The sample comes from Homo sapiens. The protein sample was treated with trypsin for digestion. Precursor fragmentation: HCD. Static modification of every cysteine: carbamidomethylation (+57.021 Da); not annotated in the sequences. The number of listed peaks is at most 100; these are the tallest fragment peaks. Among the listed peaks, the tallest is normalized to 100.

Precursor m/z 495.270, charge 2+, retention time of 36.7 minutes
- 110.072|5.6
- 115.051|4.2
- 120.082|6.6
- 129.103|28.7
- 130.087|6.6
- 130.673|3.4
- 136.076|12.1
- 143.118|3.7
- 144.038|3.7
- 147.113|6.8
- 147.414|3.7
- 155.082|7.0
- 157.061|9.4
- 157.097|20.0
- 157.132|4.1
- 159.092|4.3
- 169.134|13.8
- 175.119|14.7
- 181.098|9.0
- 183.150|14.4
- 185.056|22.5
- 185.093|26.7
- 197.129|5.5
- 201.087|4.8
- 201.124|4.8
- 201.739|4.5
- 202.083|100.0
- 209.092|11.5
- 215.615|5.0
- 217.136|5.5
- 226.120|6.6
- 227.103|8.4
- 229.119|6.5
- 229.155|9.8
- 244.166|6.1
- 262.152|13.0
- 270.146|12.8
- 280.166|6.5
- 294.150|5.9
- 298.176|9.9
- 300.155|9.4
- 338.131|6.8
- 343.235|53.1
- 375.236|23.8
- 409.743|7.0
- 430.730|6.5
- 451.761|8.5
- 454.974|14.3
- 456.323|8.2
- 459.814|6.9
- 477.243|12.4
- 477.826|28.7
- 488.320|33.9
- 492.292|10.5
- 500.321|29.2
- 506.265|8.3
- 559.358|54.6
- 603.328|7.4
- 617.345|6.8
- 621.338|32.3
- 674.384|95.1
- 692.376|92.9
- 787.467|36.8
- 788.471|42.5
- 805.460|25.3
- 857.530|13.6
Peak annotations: 175.119 y1, 262.152 y2, 375.236 y3, 488.320 y4, 559.358 y5, 674.384 y6, 787.467 y7, 202.083 b2, 185.056 b2-NH3, 300.155 int. IDA, 788.471 y7 isotope
Call: SNIDALLSR with an M+1 precursor
Confidence: medium
Close rivals: SN[+0.9840]IDALLSR, very low
Source protein: RNA-binding protein Raly (RALY, Q9UKM9) | Position in protein: 199-207 | Organism: Homo sapiens | Precursor neutral mass: 988.525 Da (M+1 peak)